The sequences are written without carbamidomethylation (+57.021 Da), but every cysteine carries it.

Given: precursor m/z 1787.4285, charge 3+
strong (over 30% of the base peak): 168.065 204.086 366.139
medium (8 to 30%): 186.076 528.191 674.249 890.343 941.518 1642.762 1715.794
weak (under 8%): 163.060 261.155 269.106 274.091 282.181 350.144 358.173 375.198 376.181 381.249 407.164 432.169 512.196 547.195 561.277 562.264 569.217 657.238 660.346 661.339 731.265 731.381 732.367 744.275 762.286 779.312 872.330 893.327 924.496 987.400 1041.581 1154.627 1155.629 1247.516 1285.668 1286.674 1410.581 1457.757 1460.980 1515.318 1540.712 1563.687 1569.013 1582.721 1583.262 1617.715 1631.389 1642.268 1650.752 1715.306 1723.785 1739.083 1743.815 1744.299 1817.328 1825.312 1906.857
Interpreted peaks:
261.16  y3 +GGK
375.20  y4 +N
561.28  y5 +W
660.35  y6 +V
731.38  y7 +A
941.52  y9 +PI
1154.63  y11 +NV
1285.67  y12 +M
1457.76  y14 +TA
269.11  b2 +MH
432.17  b3 +Y
547.20  b4 +D
762.29  b6 +QS
890.34  b7 +Q
987.40  b8 +P
1247.52  b10 +PY
1410.58  b11 +Y
358.17  y4-NH3
924.50  y9-NH3
657.24  b5-H2O
744.28  b6-H2O
872.33  b7-H2O
168.07  ox HexNAc-2H2O
186.08  ox HexNAc-H2O
204.09  ox HexNAc
366.14  ox HexHexNAc
512.20  ox HexHexNAcFuc
528.19  ox Hex2HexNAc
1540.71  Y0 2+
1642.27  Y1 2+
282.18  int PIA
381.25  int VPIA
1155.63  y11 13C
1286.67  y12 13C
1642.76  Y1 2+ 13C
Top candidate: MHYDQSQPPYYNVTAMNVPIAVWNGGK carrying about 2280 Da of N-glycan of unsettled composition
Confidence in the match: 90%
Competing matches: none
Measured neutral mass: 5359.264 Da

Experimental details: The enzyme used for digestion was trypsin. Precursor fragmentation: HCD.